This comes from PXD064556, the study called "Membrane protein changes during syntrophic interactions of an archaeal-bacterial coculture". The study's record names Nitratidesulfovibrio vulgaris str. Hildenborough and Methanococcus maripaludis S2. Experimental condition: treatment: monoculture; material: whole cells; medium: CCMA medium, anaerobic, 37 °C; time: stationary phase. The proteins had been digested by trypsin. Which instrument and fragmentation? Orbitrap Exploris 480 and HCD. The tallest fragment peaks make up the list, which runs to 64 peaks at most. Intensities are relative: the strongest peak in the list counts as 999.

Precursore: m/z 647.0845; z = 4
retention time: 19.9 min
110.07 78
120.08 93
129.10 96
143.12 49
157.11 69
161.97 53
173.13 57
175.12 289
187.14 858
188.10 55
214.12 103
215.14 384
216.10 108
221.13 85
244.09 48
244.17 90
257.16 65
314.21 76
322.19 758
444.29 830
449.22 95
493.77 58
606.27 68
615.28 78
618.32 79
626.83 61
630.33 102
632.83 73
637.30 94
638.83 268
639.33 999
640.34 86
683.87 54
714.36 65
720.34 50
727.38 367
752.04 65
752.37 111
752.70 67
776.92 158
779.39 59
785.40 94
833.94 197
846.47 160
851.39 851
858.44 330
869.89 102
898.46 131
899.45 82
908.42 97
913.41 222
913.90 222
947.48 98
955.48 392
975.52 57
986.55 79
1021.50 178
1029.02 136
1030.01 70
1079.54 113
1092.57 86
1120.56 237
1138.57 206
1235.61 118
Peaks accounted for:
Imm-H: 110.07
Imm-F: 120.08
y1-H2O+: 157.11
y1+: 175.12
a2+: 187.14
b2+: 215.14
b3+: 314.21
y9++: 493.77
y12++: 640.34
y13++: 683.87
y14++: 727.38
y15++: 776.92
y16++: 833.94
y8+: 858.44
y17++: 898.46
b18-H2O++: 947.48
y18++: 955.48
y9+: 986.55
y19++: 1029.02
y20++: 1079.54
Assignment: TIVNTFNENVSSGHVKPSGQNLSR, probability 99%
Mods: none
Calculated mass: 2584.2994 Da
Precursor error: +3.7 ppm
Share of listed intensity explained: 35%
From protein: Thiamine pyrophosphate dependent enzyme related to acetolactate synthase (MMP0142, Q6M0X6)
Location: 301-324
Protein's organism: Methanococcus maripaludis
Measured neutral mass: 2584.309 Da